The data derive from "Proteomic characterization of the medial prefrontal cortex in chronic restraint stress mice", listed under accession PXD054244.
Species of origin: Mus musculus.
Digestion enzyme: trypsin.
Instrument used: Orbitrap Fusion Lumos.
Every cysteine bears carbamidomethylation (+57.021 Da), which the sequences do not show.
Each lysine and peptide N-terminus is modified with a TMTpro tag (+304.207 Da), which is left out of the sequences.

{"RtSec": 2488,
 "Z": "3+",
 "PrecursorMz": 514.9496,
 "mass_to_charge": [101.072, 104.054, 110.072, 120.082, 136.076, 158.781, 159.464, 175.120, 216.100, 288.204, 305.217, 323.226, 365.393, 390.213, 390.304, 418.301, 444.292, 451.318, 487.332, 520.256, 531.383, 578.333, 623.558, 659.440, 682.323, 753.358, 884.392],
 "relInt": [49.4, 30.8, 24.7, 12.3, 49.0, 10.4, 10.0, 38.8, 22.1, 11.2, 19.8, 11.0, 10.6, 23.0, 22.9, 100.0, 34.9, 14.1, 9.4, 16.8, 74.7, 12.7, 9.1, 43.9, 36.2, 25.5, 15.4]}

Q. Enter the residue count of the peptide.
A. Length: 10 residues.

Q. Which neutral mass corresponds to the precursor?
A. Applying (m/z − 1.00728) × 3 yields 1541.827 Da.

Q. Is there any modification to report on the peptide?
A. No, none to report.

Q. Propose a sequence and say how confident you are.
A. LIQMAYESQR, probability 99%

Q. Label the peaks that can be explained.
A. 101.07 is immonium Q, 104.05 is immonium M, 136.08 is immonium Y, 175.12 is y1, 216.10 is internal SQ, 305.22 is cleaved tag, 390.21 is y3, 390.30 is a1, 418.30 is b1, 531.38 is b2, 659.44 is b3, 682.32 is y5, 753.36 is y6, 884.39 is y7

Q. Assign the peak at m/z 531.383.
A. mz=531.383; ion=b2; description=the first 2 residues (LI), charge 1+

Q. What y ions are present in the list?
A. y1, y3, y5, y6 and y7.

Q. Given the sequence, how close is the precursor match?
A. The m/z should be 514.9472 in theory, so the error is +4.7 ppm.

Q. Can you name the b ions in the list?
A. b1, b2 and b3.